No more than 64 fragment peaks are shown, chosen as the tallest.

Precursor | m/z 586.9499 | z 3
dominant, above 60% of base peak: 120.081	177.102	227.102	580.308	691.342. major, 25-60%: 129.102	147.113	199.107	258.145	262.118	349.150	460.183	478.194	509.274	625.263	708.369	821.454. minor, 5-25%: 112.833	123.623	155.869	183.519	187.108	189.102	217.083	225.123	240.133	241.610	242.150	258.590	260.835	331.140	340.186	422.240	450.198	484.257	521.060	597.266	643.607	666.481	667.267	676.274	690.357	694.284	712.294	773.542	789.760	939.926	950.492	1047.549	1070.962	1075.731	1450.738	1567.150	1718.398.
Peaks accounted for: {"227.102": "internal PE", "120.081": "imm. F", "177.102": "a1", "580.308": "y5", "691.342": "y6-17", "460.183": "b4-18", "478.194": "b4", "821.454": "y7", "509.274": "y4", "708.369": "y6", "147.113": "y1", "349.150": "b3", "262.118": "b2", "258.145": "y2-17", "199.107": "internal PE-28", "129.102": "y1-18", "625.263": "b5", "690.357": "y6-18", "712.294": "b6", "1047.549": "y9", "694.284": "b6-18", "422.240": "y3", "450.198": "a4", "597.266": "a5", "340.186": "internal PEL", "331.140": "b3-18", "242.150": "internal LQ", "950.492": "y8", "217.083": "internal SE"}
Top hit: (cam)-FGSEFSPELQASFQK
P(correct): 75%
Close rivals: something else - 25%
Precursor neutral mass: 1757.828 Da

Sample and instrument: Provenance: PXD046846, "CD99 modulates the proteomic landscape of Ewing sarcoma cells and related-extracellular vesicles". organism=Homo sapiens. The peptides come from proteins digested with trypsin. Mass spectrometer: Q Exactive.